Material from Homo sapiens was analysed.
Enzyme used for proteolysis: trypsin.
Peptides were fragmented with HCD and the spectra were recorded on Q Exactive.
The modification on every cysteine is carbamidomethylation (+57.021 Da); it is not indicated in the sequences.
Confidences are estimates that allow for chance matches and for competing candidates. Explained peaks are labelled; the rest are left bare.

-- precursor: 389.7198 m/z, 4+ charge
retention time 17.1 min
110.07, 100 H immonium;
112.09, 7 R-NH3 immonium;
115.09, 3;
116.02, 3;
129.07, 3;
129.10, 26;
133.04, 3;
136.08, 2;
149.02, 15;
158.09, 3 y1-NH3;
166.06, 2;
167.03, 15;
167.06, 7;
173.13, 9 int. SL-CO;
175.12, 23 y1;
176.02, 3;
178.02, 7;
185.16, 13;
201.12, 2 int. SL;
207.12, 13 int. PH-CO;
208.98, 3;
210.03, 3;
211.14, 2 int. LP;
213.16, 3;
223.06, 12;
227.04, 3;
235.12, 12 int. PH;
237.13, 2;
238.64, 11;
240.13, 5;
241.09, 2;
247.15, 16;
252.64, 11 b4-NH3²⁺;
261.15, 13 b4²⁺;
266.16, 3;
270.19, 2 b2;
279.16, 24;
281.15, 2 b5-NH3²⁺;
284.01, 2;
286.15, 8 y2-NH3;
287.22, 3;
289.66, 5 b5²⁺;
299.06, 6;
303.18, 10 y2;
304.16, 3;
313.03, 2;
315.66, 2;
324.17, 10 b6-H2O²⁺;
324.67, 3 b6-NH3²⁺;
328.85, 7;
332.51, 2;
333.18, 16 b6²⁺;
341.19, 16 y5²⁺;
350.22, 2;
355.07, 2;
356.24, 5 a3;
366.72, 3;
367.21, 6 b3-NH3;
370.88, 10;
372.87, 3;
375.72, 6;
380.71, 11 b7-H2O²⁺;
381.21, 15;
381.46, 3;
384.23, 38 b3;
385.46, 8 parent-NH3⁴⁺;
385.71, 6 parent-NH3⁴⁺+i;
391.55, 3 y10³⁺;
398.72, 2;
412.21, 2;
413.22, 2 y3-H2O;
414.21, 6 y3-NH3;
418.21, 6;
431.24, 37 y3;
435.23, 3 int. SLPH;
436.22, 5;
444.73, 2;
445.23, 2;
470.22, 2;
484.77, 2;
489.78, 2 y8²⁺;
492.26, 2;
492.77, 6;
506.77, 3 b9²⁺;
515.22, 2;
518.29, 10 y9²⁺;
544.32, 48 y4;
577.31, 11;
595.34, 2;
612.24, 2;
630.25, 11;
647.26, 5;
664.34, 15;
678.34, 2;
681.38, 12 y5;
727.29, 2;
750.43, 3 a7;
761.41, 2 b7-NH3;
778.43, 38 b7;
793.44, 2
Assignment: RINHGSLPHLQQR
Confidence in the match: 0.99
Modifications: none; Elemental formula: C66H110N26O18; Matched intensity: 60%; Backbone bonds with an ion: 11 of 12; From protein: V-set and immunoglobulin domain-containing protein 8 (VSIG8, P0DPA2); Residues whose order the peaks leave open: R1-I2